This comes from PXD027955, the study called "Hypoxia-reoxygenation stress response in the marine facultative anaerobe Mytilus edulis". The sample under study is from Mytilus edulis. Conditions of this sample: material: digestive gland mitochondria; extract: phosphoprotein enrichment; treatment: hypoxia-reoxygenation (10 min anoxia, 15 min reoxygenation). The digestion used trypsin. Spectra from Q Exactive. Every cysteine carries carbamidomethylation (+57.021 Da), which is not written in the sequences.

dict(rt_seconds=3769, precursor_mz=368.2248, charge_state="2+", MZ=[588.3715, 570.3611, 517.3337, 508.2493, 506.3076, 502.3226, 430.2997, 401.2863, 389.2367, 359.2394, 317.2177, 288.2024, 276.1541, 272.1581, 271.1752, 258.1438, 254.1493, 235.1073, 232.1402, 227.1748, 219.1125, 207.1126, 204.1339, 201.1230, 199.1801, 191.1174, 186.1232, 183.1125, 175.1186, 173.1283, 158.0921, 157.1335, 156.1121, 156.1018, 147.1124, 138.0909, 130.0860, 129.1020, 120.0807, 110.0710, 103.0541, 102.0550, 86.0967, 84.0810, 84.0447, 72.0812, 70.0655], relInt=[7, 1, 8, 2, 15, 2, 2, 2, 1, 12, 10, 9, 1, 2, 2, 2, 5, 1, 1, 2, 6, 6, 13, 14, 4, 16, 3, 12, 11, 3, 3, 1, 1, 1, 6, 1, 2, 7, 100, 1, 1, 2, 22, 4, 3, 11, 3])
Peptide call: FASLLGK (prob. 70%); else FASLIGK (prob. 30%)
Assigned peaks for the leading candidate: 84.0810: Imm-K-17 | 86.0967: Imm-L/I | 120.0807: Imm-F | 129.1020: y1-18 | 130.0860: y1-17 | 147.1124: y1 | 173.1283: int(SL-28) | 183.1125: int(SL-18) | 186.1232: y2-18 | 191.1174: a2 | 199.1801: int(LL-28) | 201.1230: int(SL) | 204.1339: y2 | 219.1125: b2 | 227.1748: int(LL) | 254.1493: int(ASL-18) | 272.1581: int(ASL) | 317.2177: y3 | 430.2997: y4 | 517.3337: y5 | 570.3611: y6-18 | 588.3715: y6